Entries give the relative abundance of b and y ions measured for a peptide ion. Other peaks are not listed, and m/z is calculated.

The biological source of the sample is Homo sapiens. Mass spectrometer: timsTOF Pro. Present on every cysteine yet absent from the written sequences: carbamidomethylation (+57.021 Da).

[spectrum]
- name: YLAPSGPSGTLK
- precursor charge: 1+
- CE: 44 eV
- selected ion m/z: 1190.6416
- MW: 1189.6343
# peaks
	418.266 = 261 y4
	602.351 = 534 y6
	659.372 = 1000 y7
	746.404 = 648 y8
	843.457 = 295 y9
	914.494 = 398 y10
	931.452 = 239 b10

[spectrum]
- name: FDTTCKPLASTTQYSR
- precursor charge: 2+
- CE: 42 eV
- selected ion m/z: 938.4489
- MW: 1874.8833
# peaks
	262.151 = 785 y2
	364.150 = 696 b3
	425.214 = 570 y3
	465.198 = 810 b4
	553.273 = 139 y4
	625.229 = 1000 b5
	654.321 = 342 y5
	753.324 = 823 b6
	755.368 = 329 y6
	842.400 = 279 y7
	850.376 = 367 b7
	913.437 = 823 y8
	963.460 = 165 b8
	1026.521 = 279 y9
	1034.498 = 304 b9
	1123.574 = 595 y10
	1222.577 = 279 b11
	1251.669 = 392 y11

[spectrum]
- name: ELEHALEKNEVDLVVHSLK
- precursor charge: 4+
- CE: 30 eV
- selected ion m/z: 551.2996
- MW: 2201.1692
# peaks
	347.229 = 505 y3
	455.771 = 1000 y8 2+
	484.288 = 301 y4
	580.273 = 359 b5
	583.356 = 592 y5
	597.293 = 369 b10 2+
	626.848 = 689 y11 2+
	646.828 = 301 b11 2+
	682.425 = 796 y6
	755.417 = 214 y13 2+
	760.883 = 427 b13 2+
	822.399 = 272 b7
	847.478 = 233 y15 2+
	910.536 = 136 y8
	1009.604 = 515 y9

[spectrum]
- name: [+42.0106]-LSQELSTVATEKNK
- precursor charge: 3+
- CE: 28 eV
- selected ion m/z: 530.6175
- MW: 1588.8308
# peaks
	389.251 = 353 y3
	545.809 = 360 y10 2+
	610.330 = 410 y11 2+
	619.341 = 518 y5
	665.348 = 1000 b12 2+
	674.359 = 784 y12 2+
	722.370 = 496 b13 2+
	1201.595 = 259 b11

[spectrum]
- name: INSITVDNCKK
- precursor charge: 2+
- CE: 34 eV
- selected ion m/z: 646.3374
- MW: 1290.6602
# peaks
	228.134 = 107 b2
	275.208 = 118 y2
	315.166 = 700 b3
	428.250 = 207 b4
	435.238 = 187 y3
	529.298 = 176 b5
	549.281 = 653 y4
	664.308 = 548 y5
	743.393 = 99 b7
	763.377 = 601 y6
	864.424 = 1000 y7
	977.508 = 339 y8
	1017.467 = 182 b9
	1064.541 = 353 y9
	1178.583 = 69 y10